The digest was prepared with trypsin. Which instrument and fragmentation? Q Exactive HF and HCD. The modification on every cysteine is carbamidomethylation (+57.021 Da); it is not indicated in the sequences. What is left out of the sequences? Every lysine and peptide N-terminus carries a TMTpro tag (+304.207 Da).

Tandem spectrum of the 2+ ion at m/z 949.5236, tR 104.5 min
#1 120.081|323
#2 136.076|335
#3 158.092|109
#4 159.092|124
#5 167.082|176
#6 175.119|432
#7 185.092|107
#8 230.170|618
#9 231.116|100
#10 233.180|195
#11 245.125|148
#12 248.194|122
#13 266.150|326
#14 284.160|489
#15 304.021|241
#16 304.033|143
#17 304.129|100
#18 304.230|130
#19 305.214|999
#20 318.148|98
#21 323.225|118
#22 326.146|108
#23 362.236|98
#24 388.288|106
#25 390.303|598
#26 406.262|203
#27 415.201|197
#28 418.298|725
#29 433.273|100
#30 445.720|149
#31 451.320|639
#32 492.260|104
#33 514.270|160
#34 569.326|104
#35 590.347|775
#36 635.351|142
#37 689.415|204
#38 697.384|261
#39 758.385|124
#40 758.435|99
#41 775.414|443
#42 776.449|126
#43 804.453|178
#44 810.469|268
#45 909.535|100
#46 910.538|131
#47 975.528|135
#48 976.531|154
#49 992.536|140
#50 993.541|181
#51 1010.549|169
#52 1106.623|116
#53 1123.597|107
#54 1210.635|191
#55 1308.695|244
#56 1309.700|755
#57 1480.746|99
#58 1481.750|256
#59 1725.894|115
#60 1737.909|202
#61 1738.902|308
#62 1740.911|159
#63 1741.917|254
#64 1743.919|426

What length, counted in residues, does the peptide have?
Its length is 15 residues.

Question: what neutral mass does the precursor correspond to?
Evaluating 2 × (m/z − 1.00728) gives 1897.033 Da.

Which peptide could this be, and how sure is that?
#1 IGDVSFSIPSVMVSR - near certain

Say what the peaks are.
| m/z | ion |
|---|---|
| 120.081 | immonium F |
| 158.092 | y1-NH3 |
| 175.119 | y1 |
| 245.125 | y2-NH3 |
| 266.150 | internal PSV-H2O |
| 284.160 | internal PSV |
| 305.214 | intact tag |
| 318.148 | internal SVM |
| 390.303 | a1 |
| 415.201 | internal PSVM |
| 418.298 | b1 |
| 492.260 | y4 |
| 514.270 | internal PSVMV |
| 590.347 | b3 |
| 689.415 | b4 |
| 758.385 | y7-NH3 |
| 758.435 | b5-H2O |
| 775.414 | y7 |
| 776.449 | b5 |
| 975.528 | y9 |
| 976.531 | y9 M+1 |
| 992.536 | b7-H2O |
| 1010.549 | b7 |
| 1308.695 | y12 |
| 1480.746 | y14 |

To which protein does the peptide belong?
Liver carboxylesterase 1F (Ces1f, Q64573), residues 419 to 433.

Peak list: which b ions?
b1, b3, b4, b5 and b7.

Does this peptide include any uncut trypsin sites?
There are none.